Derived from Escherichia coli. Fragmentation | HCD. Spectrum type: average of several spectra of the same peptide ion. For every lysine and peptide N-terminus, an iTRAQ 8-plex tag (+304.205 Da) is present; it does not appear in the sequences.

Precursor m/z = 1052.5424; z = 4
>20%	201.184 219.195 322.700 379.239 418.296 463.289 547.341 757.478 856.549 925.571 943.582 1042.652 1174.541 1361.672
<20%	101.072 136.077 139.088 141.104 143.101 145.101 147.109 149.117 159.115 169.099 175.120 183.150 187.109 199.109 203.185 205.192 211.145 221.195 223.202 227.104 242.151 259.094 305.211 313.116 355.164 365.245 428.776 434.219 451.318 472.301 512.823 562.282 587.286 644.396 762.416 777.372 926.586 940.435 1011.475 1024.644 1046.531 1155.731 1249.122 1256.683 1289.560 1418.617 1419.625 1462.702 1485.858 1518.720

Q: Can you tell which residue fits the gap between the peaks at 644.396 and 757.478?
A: The peaks are 113.082 apart, matching leucine or isoleucine (L/I) with residue mass 113.084.

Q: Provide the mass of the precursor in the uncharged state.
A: 4206.140 Da, where the mass equals 4 times (m/z − 1.00728).

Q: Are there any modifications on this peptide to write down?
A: No, nothing to report.

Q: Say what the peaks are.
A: 101.07 immonium Q | 136.08 immonium Y | 159.12 internal-VS-CO | 169.10 internal-VS-H2O | 175.12 y1 | 183.15 internal-PI-CO | 187.11 internal-VS | 199.11 internal-EP-CO | 211.15 internal-PI | 227.10 internal-EP | 242.15 internal-LQ | 305.21 whole tag | 355.16 internal-PEQ | 418.30 b1 | 434.22 y3 | 547.34 b2 | 562.28 y4 | 644.40 b3 | 757.48 b4 | 777.37 y6 | 856.55 b5 | 925.57 b6-H2O | 926.59 b6-H2O M+1 | 940.44 y7 | 943.58 b6 | 1011.48 y8 | 1024.64 b7-H2O | 1042.65 b7 | 1046.53 y14(2+) | 1155.73 b8 | 1174.54 y9 | 1289.56 y10 | 1361.67 y19(2+) | 1418.62 y11 | 1419.63 y11 M+1 | 1462.70 y21(2+) | 1485.86 b11

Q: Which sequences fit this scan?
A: LEPIVSVLQSDPEQFEQLKEDYAYSQQMQR [99%]